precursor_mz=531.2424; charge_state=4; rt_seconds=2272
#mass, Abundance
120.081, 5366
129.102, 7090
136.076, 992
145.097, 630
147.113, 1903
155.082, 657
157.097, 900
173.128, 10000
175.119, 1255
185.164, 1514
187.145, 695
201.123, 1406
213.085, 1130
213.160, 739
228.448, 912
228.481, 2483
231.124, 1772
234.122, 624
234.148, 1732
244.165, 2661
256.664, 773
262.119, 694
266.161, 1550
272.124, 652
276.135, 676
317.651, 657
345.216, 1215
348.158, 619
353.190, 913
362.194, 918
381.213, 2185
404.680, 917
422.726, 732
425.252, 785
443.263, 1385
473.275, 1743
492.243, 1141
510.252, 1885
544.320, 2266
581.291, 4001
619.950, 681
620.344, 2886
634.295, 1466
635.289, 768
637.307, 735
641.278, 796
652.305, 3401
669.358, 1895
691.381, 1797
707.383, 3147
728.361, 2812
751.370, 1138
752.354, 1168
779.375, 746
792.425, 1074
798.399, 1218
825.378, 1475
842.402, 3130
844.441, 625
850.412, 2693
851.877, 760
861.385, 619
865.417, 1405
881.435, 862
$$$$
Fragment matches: 175.119 y1+ +R, 473.275 y4+ +VQA, 544.320 y5+ +A, 707.383 y6+ +Y, 844.441 y7+ +H, 422.726 y7++, 637.307 y11++, 752.354 y13++ +DD, 641.278 y17+++, 201.123 b2+ +SL, 173.128 a2+, 272.124 GVD internal, 136.076 Y immonium
ID: SLGVDM(+15.99)DDKDDAHYAVQAR [90%]
Modified residues: oxidation on M6
Molecular formula: C87H136N26O34S
Calculated mass: 2120.9433 Da
Matched intensity: 24%
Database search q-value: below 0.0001
Protein match: GTP-binding protein 4 (GTPBP4, Q9BZE4)
Protein positions: 526-544
Observed mass: 2120.940 Da
Order not fixed by the main ion series: S1-L2, G3-M6, K9-A12, V16-A18
Probably mixed in: KHPDSSVNFAEFSK [z=3] - 147.113 y1+, 266.161 b2+, 381.213 y3+, 510.252 y4+, 581.291 y5+, 652.305 b6+, 728.361 y6+, 751.370 b7+, 842.402 y7+, 865.417 b8+

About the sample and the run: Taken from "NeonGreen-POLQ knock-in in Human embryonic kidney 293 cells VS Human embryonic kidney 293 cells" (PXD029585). The sample is from Homo sapiens. The sample: strain: HEK-293T; material: nuclear extract; extract: mNeonGreen-Trap immunoprecipitation. Protein cleavage by trypsin. MS/MS on Orbitrap Exploris 480, fragmentation by HCD.